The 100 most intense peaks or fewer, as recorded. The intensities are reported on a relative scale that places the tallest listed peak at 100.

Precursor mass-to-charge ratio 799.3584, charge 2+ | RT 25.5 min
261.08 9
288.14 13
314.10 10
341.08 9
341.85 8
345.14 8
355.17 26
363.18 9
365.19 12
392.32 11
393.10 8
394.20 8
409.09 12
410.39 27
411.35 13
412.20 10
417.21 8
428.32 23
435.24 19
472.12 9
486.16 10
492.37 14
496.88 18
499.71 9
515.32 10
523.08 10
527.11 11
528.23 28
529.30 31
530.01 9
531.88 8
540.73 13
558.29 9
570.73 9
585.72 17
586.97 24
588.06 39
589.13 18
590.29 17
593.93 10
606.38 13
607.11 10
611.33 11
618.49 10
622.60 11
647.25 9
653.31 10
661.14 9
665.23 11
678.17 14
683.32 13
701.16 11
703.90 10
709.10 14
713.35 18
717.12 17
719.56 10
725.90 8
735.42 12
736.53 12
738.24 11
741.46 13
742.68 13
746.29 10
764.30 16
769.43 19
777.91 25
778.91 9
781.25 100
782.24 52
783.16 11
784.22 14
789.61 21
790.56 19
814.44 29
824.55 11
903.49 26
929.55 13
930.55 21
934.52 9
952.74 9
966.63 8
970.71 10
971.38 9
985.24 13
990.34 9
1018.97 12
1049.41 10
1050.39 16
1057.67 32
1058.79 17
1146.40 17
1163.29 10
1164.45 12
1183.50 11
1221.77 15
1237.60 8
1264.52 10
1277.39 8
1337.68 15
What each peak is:
288.14: y2
435.24: y3
814.44: y6
929.55: y7
1057.67: y8
529.30: y8²⁺
1337.68: y10
261.08: b2
784.22: b6
1049.41: b8
1146.40: b9-NH3
1058.79: y8 M+1
ID: FIC(triox)EQDHQNFLR (high)
Mods: trioxidation on C3; Chemical formula: C68H100N20O23S; Theoretical neutral mass: 1596.6991 Da; Error: +2.0 ppm; Cleavages seen: 7 of 11; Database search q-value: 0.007; Protein: Heat shock protein 105 kDa (HSPH1, Q92598); Position in protein: 656-667; Order not shown by the fragments: F1-I2, C3-E4, H7-Q8, L11-R12

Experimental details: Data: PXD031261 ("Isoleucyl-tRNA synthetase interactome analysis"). The sample was prepared from Homo sapiens. Recorded for this sample: strain: HEK293T; material: cells; extract: anti-Flag affinity purification eluate, in-gel tryptic digest. The sample was digested using trypsin. Setup: Orbitrap Fusion Lumos, CID. MS2 resolution: low (0.5 m/z tolerance).